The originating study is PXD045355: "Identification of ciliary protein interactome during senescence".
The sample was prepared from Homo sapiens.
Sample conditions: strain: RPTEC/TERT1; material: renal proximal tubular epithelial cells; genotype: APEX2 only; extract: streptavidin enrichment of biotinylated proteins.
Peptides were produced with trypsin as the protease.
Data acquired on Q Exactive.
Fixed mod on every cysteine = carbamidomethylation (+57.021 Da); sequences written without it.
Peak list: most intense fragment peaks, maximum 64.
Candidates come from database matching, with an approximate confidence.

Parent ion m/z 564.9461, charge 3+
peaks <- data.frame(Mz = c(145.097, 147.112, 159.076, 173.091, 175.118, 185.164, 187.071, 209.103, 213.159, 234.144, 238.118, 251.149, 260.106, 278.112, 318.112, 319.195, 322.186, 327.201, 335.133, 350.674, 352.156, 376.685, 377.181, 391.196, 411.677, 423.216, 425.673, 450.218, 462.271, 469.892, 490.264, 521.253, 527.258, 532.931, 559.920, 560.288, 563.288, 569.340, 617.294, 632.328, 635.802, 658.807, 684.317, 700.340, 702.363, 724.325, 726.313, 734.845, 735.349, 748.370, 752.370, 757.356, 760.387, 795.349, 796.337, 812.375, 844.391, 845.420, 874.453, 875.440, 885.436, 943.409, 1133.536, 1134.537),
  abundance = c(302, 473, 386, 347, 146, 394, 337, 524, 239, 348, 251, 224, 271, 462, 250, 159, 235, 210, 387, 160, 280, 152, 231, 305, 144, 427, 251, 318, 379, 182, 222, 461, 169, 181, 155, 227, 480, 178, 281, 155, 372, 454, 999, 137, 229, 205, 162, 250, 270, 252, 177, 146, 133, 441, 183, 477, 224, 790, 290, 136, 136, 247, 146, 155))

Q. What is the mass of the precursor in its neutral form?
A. Evaluating 3 × (m/z − 1.00728) gives 1691.816 Da.

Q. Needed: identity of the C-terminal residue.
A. K, lysine.

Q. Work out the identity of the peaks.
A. y5 at 563.288; y1 at 147.112; b13++ at 658.807; y12++ at 635.802; b2 at 173.091; a2 at 145.097; ALH internal at 322.186; AAFS internal at 377.181; b7 at 702.363; b5 at 560.288; y8 at 844.391; b14++ at 724.325; y13+++ at 469.892; y6++ at 350.674; y11 iso1 at 1134.537; y11 at 1133.536; y7 at 757.356; y6 at 700.340

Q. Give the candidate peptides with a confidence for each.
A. {"TALHHAAFSGHGEMVK": 0.99}
Probable co-eluting peptide: DAMQYASESK/2 at m/z 565.24, with b2 at 187.071; y2 at 234.144; b3 at 318.112; y4 at 450.218; y5 at 521.253; y6 at 684.317; y7 at 812.375; y8 at 943.409